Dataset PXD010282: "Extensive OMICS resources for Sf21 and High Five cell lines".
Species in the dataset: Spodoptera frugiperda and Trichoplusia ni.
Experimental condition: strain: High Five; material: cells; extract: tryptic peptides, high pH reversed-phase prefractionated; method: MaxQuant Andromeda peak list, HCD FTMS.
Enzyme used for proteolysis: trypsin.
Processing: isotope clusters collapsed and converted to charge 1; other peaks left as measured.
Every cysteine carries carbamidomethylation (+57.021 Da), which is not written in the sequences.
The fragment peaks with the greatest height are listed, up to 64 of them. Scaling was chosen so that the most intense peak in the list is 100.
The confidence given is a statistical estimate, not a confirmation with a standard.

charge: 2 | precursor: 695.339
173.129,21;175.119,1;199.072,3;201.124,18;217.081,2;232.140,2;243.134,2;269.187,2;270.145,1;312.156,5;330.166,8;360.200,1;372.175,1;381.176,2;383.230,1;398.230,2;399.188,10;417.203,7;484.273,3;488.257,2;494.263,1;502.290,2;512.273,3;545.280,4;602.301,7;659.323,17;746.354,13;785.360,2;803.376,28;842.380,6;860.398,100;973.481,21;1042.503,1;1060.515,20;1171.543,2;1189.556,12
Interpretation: SLESLGGSGGGAGGAGR - 0.99
Mods: none
Chemical formula: C54H92N20O23
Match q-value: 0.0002
Source protein: ADP-ribosylation factor GTPase-activating protein 3 (LOC113500324, A0A7E5W8B3)
Species: Trichoplusia ni
Precursor neutral mass: 1388.663 Da
Order not fixed by the main ion series: S1-L2, A12-G13, G14-A15
What each peak is: 175.12 [y1], 232.14 [y2], 360.20 [y4], 488.26 [y6], 545.28 [y7], 602.30 [y8], 659.32 [y9], 746.35 [y10], 803.38 [y11], 860.40 [y12], 973.48 [y13], 1060.52 [y14], 1189.56 [y15], 201.12 [b2], 330.17 [b3], 417.20 [b4], 785.36 [y11-H2O], 842.38 [y12-H2O], 1042.50 [y14-H2O], 1171.54 [y15-H2O], 312.16 [b3-H2O], 399.19 [b4-H2O], 512.27 [b5-H2O], 173.13 [a2], 199.07 [internal-ES-H2O], 217.08 [internal-ES], 243.13 [internal-LE]